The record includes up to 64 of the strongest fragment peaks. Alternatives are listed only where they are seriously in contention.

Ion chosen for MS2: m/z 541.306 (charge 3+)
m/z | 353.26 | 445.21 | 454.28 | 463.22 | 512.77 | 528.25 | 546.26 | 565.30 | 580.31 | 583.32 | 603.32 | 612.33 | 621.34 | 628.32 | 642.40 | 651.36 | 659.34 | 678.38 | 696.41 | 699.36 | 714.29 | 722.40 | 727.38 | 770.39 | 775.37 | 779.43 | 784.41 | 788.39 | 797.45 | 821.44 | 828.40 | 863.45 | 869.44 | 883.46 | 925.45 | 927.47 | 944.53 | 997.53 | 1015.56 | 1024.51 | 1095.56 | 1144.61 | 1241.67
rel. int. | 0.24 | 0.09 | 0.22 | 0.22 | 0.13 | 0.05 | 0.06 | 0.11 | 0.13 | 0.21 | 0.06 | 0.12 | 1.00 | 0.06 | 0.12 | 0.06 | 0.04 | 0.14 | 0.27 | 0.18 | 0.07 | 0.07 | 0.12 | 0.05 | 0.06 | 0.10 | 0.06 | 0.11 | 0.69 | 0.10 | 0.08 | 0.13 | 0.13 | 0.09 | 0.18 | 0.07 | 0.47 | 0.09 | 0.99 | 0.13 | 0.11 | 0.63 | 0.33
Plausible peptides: {"GPIIPEAFTLEHVAK": 0.99}
PTMs: none; Molecular formula: C76H120N18O21; Calculated mass: 1620.8875 Da; Share of listed intensity explained: 67%; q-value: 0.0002; Neutral mass: 1620.896 Da; Order not fixed by the main ion series: G1-I4, H12-K15
Assigned peaks: 621.34 [y11++]; 1015.56 [y9]; 797.45 [y7]; 1144.61 [y10]; 944.53 [y8]; 1241.67 [y11]; 696.41 [y6]; 454.28 [y4]; 583.32 [y5]; 678.38 [b7]; 612.33 [y11-H2O++]; 565.30 [y5-H2O]; 779.43 [y7-H2O]; 445.21 [internal-PEAF]; 997.53 [y9-H2O]; 546.26 [internal-PEAFT]; 659.34 [internal-PEAFTL]

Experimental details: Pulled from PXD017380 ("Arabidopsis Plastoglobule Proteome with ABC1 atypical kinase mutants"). Species sampled: Arabidopsis thaliana. The sample: strain: Col-0; time: 2.5 weeks growth; medium: soil, 16 hour photoperiod. The protein sample was treated with trypsin for digestion. These spectra were measured on Q Exactive.